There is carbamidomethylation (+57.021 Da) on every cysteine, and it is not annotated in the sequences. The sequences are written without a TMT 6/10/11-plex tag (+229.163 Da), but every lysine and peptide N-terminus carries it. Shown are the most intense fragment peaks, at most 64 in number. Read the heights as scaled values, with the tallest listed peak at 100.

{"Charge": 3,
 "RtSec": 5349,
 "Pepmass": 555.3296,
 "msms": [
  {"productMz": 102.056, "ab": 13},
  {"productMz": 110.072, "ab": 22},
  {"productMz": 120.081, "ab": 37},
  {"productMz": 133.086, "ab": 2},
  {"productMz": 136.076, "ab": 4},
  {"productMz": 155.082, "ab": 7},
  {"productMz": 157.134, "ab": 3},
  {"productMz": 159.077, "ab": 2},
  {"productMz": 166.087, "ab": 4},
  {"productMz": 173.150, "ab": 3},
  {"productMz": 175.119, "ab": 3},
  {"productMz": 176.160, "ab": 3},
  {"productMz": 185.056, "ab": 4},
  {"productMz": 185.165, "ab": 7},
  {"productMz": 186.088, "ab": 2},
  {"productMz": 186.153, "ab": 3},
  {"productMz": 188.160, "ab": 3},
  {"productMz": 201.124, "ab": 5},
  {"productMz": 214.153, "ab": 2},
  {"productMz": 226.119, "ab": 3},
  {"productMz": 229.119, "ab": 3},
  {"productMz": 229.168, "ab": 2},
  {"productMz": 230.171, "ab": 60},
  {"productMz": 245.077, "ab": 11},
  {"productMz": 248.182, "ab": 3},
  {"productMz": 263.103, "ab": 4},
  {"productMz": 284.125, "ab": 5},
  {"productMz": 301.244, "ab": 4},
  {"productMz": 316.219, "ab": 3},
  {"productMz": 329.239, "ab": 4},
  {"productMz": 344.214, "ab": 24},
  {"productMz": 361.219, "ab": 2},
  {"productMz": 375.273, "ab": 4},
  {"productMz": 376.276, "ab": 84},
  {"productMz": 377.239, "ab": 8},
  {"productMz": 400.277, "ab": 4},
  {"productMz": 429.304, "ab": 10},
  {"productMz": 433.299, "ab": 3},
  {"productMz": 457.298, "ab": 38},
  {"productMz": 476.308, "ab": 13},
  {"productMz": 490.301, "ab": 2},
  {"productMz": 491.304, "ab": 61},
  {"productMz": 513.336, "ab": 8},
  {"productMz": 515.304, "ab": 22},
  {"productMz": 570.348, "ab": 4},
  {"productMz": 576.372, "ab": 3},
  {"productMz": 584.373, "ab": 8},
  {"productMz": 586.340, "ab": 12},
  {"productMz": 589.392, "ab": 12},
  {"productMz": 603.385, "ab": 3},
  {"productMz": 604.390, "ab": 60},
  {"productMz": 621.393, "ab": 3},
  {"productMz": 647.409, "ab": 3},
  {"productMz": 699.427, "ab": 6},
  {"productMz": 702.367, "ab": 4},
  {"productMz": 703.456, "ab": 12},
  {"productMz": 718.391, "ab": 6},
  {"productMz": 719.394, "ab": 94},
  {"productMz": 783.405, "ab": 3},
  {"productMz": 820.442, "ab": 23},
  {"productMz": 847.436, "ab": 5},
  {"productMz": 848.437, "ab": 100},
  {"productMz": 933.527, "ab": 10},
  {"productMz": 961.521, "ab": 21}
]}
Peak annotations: y1 376.276 | y2 491.304 | y3 604.390 | y4 703.456 | b1 344.214 | b2 457.298 | b4 719.394 | b5 848.437 | b6 961.521 | b4-NH3 702.367 | a1 316.219 | a2 429.304 | a3 576.372 | a5 820.442 | a6 933.527 | int. LD-CO 201.124 | int. LD 229.119 | int. DE 245.077 | int. FD 263.103 | Imm-E 102.056 | Imm-F 120.081 | tag ion 230.171
Peptide call: NLFDELVLDK, probability 99%
Monoisotopic mass: 1662.9598 Da | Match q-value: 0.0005 | Protein: Murinoglobulin-1 (Mug1, P28665) | Protein's organism: Mus musculus | Observed mass: 1662.967 Da

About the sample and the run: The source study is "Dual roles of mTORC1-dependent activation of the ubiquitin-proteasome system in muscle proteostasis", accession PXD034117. The sample is from Mus musculus. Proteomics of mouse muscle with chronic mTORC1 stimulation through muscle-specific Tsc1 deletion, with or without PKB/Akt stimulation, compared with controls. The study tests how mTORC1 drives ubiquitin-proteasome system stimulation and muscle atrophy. Experimental condition: material: skeletal muscle. The proteins had been digested by trypsin. Mass spectrometer: Q Exactive HF.